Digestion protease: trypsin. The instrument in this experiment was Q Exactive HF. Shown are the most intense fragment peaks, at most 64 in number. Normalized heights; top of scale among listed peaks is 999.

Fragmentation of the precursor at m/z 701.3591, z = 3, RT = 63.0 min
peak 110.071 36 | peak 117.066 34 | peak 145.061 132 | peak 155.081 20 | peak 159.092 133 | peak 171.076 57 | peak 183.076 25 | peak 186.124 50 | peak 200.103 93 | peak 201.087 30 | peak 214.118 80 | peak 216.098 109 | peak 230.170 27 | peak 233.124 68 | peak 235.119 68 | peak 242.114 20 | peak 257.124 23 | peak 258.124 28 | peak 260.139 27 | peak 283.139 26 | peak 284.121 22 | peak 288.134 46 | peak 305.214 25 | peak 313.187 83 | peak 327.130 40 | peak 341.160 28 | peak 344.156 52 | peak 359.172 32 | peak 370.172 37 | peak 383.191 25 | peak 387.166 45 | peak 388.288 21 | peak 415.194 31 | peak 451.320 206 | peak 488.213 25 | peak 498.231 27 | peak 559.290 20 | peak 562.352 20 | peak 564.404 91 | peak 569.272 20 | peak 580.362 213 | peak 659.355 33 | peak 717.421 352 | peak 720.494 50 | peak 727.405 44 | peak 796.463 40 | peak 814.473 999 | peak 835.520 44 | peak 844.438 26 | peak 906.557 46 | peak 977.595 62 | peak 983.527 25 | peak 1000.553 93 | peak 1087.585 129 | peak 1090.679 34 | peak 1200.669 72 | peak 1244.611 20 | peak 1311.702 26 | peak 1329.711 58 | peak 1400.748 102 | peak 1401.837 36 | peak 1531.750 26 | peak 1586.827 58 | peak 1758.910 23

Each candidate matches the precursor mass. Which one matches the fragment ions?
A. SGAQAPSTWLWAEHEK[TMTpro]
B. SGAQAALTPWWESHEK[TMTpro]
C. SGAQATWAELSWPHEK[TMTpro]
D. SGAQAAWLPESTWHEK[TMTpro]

SGAQATWAELSWPHEK[TMTpro], choice C.

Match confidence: high, 99%
Peak annotations: 110.071 H immonium; 117.066 a2; 145.061 b2; 159.092 W immonium; 183.076 internal AE-H2O; 200.103 internal AQ; 201.087 internal AE; 216.098 b3; 235.119 internal PH; 257.124 internal GAQ; 258.124 internal WA; 260.139 internal TW-CO; 288.134 internal TW; 305.214 whole tag; 327.130 b4-NH3; 341.160 internal ATW-H2O; 344.156 b4; 359.172 internal ATW; 387.166 internal WAE; 415.194 b5; 451.320 y1; 488.213 internal TWAE; 498.231 b6-H2O; 562.352 y2-H2O; 580.362 y2; 717.421 y3; 796.463 y4-H2O; 814.473 y4; 844.438 y11++; 983.527 y5-NH3; 1000.553 y5; 1087.585 y6; 1200.669 y7; 1311.702 y8-H2O; 1329.711 y8; 1400.748 y9; 1586.827 y10; 1758.910 y12